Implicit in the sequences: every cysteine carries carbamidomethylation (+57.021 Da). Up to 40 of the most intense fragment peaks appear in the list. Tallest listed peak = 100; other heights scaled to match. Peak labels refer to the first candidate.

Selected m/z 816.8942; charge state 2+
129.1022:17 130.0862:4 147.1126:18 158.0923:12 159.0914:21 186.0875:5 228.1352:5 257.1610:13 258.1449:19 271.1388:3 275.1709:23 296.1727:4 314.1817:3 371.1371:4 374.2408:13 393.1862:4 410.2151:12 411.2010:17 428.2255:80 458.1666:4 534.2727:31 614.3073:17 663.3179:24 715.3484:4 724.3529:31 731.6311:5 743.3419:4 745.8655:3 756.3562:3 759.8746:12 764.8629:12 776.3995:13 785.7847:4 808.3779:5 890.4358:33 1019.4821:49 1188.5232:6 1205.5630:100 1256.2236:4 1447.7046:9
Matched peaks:
  129.1022 y(1)-H2O
  130.0862 y(1)-NH3
  147.1126 y(1)
  158.0923 a(2)
  159.0914 immonium W
  186.0875 b(2)
  228.1352 int(NL)
  257.1610 y(2)-H2O
  258.1449 y(2)-NH3
  275.1709 y(2)
  314.1817 int(AK[GG])
  374.2408 y(3)
  410.2151 b(3)-H2O
  411.2010 b(3)-NH3
  428.2255 b(3)
  534.2727 y(4)
  614.3073 b(4)
  663.3179 y(5)
  715.3484 y(10)-H2O++
  724.3529 y(10)++
  743.3419 b(5)
  759.8746 y(11)++
  776.3995 y(6)
  808.3779 parent-NH3++
  890.4358 y(7)
  1019.4821 y(8)
  1188.5232 y(9)-NH3
  1205.5630 y(9)
  1447.7046 y(10)
Match: NAK[GG]WENLECVQK 0.99
Modified residues: a diglycine remnant of ubiquitin on K3; Elemental formula: C69H109N21O23S; Monoisotopic mass: 1631.7726 Da; Intensity explained: 92%; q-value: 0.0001; Taxon: Mus musculus

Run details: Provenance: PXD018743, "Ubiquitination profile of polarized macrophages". The sample comes from Mus musculus. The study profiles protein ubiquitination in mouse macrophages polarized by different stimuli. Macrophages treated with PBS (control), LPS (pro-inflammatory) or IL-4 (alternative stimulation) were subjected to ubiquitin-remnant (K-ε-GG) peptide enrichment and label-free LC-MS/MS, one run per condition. Sample details: material: macrophages; treatment: interleukin-4; extract: K-ε-GG ubiquitin remnant peptide enrichment. Proteins were proteolysed with trypsin. The instrument in this experiment was Q Exactive; ions were fragmented by HCD.